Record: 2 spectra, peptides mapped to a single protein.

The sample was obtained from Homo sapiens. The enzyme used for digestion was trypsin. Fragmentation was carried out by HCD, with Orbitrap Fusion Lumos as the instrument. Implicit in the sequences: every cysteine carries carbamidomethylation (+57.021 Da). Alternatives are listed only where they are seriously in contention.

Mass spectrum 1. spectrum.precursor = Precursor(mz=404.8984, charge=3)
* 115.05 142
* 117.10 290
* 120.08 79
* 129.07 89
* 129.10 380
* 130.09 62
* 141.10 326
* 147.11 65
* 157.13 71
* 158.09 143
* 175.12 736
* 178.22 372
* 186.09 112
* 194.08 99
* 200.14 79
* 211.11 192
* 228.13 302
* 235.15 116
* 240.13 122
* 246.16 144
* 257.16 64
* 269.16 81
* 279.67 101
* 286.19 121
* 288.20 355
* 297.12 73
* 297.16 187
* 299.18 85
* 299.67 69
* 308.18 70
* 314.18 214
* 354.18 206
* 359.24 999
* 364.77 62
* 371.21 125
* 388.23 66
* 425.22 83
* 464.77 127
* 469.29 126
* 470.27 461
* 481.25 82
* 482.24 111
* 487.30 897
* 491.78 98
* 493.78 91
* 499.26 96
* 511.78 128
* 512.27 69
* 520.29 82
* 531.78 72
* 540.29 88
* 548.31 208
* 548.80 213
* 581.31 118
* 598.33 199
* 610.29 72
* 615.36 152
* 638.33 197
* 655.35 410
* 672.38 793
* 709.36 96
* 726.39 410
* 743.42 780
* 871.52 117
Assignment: VQK[+114.0429]AGQQALR (0.99)
Fragment ions:
* 115.05 142 ?
* 117.10 290 ?
* 120.08 79 ?
* 129.07 89 internal-AG
* 129.10 380 ?
* 130.09 62 ?
* 141.10 326 ?
* 147.11 65 ?
* 157.13 71 ?
* 158.09 143 y1-NH3
* 175.12 736 y1
* 178.22 372 ?
* 186.09 112 internal-GQ
* 194.08 99 ?
* 200.14 79 a2
* 211.11 192 b2-NH3
* 228.13 302 b2
* 235.15 116 ?
* 240.13 122 ?
* 246.16 144 ?
* 257.16 64 ?
* 269.16 81 ?
* 279.67 101 ?
* 286.19 121 internal-K[+114.0429]A-CO
* 288.20 355 y2
* 297.12 73 ?
* 297.16 187 ?
* 299.18 85 ?
* 299.67 69 ?
* 308.18 70 y5++
* 314.18 214 internal-K[+114.0429]A
* 354.18 206 ?
* 359.24 999 y3
* 364.77 62 ?
* 371.21 125 internal-QK[+114.0429]
* 388.23 66 ?
* 425.22 83 ?
* 464.77 127 ?
* 469.29 126 y4-H2O
* 470.27 461 b3
* 481.25 82 ?
* 482.24 111 ?
* 487.30 897 y4
* 491.78 98 ?
* 493.78 91 ?
* 499.26 96 internal-QK[+114.0429]AG
* 511.78 128 ?
* 512.27 69 ?
* 520.29 82 ?
* 531.78 72 ?
* 540.29 88 ?
* 548.31 208 ?
* 548.80 213 y9-NH3++
* 581.31 118 b5-NH3
* 598.33 199 b5
* 610.29 72 ?
* 615.36 152 y5
* 638.33 197 ?
* 655.35 410 y6-NH3
* 672.38 793 y6
* 709.36 96 b6-NH3
* 726.39 410 b6
* 743.42 780 y7
* 871.52 117 ?

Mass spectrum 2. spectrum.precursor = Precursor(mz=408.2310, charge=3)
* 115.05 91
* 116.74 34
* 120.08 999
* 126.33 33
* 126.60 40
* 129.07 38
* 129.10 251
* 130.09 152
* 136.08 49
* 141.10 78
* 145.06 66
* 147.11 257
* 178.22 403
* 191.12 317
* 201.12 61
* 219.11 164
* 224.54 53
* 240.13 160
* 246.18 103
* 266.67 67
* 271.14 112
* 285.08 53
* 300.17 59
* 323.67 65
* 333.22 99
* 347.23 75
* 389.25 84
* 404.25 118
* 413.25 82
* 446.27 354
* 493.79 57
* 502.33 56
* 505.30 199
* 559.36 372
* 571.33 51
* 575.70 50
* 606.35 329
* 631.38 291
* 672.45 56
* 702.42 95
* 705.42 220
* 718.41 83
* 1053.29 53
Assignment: FAGK[+114.0429]VTTASVK (0.99)
Fragment ions:
* 115.05 91 ?
* 116.74 34 ?
* 120.08 999 imm F
* 126.33 33 ?
* 126.60 40 ?
* 129.07 38 internal-AG
* 129.10 251 y1-H2O
* 130.09 152 y1-NH3
* 136.08 49 ?
* 141.10 78 ?
* 145.06 66 ?
* 147.11 257 y1
* 178.22 403 ?
* 191.12 317 a2
* 201.12 61 internal-VT
* 219.11 164 b2
* 224.54 53 ?
* 240.13 160 ?
* 246.18 103 y2
* 266.67 67 ?
* 271.14 112 ?
* 285.08 53 ?
* 300.17 59 b5-H2O++
* 323.67 65 ?
* 333.22 99 y3
* 347.23 75 ?
* 389.25 84 ?
* 404.25 118 y4
* 413.25 82 ?
* 446.27 354 ?
* 493.79 57 y9-H2O++
* 502.33 56 ?
* 505.30 199 y5
* 559.36 372 ?
* 571.33 51 ?
* 575.70 50 ?
* 606.35 329 y6
* 631.38 291 ?
* 672.45 56 ?
* 702.42 95 ?
* 705.42 220 y7
* 718.41 83 ?
* 1053.29 53 ?

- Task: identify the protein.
  Stalled ribosome sensor GCN1 (GCN1, Q92616).